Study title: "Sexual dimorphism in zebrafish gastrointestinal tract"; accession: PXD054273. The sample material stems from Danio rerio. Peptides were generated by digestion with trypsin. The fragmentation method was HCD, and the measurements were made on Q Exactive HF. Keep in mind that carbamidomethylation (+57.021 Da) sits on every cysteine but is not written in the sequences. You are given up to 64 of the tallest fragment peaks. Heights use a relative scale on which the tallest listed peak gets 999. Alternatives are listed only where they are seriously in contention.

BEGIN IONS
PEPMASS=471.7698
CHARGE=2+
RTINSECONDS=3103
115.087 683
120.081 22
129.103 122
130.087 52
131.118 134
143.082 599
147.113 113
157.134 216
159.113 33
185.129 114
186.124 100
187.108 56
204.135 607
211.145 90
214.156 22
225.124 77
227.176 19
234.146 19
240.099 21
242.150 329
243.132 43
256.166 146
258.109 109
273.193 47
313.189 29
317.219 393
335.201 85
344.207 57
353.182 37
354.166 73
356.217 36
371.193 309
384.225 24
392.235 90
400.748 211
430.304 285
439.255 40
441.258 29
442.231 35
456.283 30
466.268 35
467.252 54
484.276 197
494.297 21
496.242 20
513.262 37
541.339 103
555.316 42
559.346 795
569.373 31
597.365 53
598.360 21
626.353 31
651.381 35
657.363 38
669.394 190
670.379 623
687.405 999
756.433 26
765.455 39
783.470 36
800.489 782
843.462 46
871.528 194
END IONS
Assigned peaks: y1+ 147.113, y2+ 234.146, y4+ 494.297, y5+ 657.363, y6+ 756.433, y7+ 843.462, b2+ 187.108, y1-H2O+ 129.103, y1-NH3+ 130.087, a2+ 159.113, immonium F 120.081
Likeliest peptide: VSVYFLSK - 0.90
PTMs: none
Calculated mass: 941.5222 Da
Precursor error: +3.0 ppm
Share of listed intensity explained: 5%
Bond coverage: 6 of 7
Protein: Broad substrate specificity ATP-binding cassette transporter ABCG2 isoform X1 (abcg2a, A0AC58IKR8)
Residues: 460-467
Species: Danio rerio